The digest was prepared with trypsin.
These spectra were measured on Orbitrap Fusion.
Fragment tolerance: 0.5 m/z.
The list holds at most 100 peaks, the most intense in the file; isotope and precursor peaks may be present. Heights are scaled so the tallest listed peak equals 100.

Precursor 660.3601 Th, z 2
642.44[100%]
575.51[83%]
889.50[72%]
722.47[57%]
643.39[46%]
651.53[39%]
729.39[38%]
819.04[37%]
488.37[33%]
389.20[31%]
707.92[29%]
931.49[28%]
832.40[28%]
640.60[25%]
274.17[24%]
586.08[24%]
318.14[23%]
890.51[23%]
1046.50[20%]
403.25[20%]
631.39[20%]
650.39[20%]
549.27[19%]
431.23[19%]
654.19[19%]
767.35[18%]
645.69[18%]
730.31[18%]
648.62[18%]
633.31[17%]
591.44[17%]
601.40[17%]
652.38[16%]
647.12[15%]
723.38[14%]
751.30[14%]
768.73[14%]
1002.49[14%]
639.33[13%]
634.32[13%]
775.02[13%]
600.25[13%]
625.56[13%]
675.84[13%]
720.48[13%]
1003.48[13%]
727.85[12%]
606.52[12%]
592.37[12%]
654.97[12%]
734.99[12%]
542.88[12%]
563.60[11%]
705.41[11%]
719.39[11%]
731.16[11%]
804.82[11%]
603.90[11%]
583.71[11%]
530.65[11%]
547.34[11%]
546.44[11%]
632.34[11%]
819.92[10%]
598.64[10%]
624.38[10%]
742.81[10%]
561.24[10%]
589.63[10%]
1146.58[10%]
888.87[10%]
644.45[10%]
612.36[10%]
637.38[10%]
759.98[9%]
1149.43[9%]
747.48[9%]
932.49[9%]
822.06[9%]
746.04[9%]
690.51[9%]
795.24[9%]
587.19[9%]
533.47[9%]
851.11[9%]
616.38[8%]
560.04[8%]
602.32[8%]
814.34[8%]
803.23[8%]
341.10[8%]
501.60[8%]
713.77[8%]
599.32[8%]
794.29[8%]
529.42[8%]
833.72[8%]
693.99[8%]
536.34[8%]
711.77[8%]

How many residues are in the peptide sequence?
Length: 12 residues.

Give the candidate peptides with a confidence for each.
VAFIC[+57.0215]AGIVDVR (confident)

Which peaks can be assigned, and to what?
[(575.51, "y10^2"), (889.50, "y8"), (651.53, "p-H2O^2"), (729.39, "y7"), (488.37, "y4"), (389.20, "y3"), (931.49, "b9"), (832.40, "b8"), (274.17, "y2"), (318.14, "b3"), (890.51, "y8 iso1"), (1046.50, "b10"), (403.25, "a4"), (431.23, "b4"), (730.31, "y7 iso1"), (601.40, "y5"), (1002.49, "y9"), (719.39, "b7"), (932.49, "b9 iso1"), (602.32, "y5 iso1"), (501.60, "y9^2")]

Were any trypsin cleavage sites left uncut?
No.